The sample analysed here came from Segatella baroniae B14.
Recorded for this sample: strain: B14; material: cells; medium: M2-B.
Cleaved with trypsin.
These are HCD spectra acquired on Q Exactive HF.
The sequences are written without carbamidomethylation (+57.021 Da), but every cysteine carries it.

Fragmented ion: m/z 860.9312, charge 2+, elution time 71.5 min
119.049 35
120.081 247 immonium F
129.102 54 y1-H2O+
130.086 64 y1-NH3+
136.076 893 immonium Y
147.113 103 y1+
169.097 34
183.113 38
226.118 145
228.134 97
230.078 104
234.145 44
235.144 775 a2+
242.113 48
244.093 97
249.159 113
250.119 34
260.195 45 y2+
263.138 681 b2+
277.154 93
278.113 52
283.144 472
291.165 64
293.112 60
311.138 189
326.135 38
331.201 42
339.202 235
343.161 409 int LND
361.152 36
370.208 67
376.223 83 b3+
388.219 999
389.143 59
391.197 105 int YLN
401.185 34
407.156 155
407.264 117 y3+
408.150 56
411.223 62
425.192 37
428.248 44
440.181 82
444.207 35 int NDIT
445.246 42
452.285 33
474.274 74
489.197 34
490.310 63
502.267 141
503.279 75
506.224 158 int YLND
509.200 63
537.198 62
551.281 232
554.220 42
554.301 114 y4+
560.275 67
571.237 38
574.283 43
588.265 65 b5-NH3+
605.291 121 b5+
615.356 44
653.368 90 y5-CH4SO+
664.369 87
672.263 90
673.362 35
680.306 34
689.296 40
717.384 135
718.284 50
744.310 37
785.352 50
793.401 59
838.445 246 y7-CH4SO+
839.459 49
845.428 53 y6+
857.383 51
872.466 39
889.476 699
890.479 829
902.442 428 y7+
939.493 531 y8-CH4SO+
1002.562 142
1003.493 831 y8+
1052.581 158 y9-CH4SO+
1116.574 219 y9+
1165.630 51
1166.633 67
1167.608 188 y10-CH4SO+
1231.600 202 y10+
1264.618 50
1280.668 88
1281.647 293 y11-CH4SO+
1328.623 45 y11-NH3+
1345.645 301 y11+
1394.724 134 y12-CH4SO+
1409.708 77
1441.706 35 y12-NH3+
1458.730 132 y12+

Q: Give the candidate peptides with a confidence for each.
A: VYLNDITGQYM(+15.99)FIK (prob. 99%)
Apparently also in the isolation window: FYENYLPQLYPGSK [z=2] - y2+ at 234.145, y3+ at 291.165, b2+ at 311.138, y4+ at 388.219, b3+ at 440.181, y5+ at 551.281, b4+ at 554.220, y6+ at 664.369, y8+ at 889.476, y9+ at 1002.562, y10+ at 1165.630